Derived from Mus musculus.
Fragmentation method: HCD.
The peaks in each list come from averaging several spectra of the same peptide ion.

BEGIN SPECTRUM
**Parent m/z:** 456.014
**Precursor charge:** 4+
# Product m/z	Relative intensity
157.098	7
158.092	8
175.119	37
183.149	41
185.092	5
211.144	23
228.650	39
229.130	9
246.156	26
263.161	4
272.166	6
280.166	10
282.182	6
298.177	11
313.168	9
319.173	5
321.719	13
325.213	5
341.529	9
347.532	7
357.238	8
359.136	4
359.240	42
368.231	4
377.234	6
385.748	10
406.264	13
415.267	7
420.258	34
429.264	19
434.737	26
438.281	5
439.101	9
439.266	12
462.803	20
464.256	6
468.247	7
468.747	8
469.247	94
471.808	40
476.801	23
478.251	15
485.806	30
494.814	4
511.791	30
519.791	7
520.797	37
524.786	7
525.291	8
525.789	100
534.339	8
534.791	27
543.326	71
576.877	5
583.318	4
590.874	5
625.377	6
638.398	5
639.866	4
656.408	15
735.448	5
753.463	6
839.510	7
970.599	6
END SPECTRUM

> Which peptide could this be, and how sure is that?
[+144.1021]-RK[+144.1021]S[+79.9663]AGSIPLSPLAR, 99%

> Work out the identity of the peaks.
175.119: y1, 246.156: y2, 359.240: y3, 228.650: y4^2, 543.326: y5, 272.166: y5^2, 656.408: y6, 753.463: y7, 377.234: y7^2, 434.737: b5^2, 478.251: b6^2, 319.173: b6^3, 534.791: b7^2, 583.318: b8^2, 639.866: b9^2, 158.092: y1-17, 229.130: y2-17, 438.281: y4-18, 439.266: y4-17, 263.161: y5-18^2, 638.398: y6-18, 735.448: y7-18, 368.231: y7-18^2, 321.719: b3-98^2, 357.238: b4-98^2, 385.748: b5-98^2, 429.264: b6-98^2, 469.247: b6-18^2, 970.599: b7-98, 485.806: b7-98^2, 525.789: b7-18^2, 590.874: b9-98^2, 157.098: internal SP-28, 183.149: internal IP-28, 185.092: internal SP, 211.144: internal IP, 280.166: internal SIP-18, 282.182: internal PLA, 298.177: internal SIP

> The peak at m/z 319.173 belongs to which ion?
Assignment for m/z 319.173: b6^3, i.e. the first 6 residues (RKSAGS), charge 3+.

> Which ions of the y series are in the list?
y1, y2, y3, y4, y5, y6 and y7.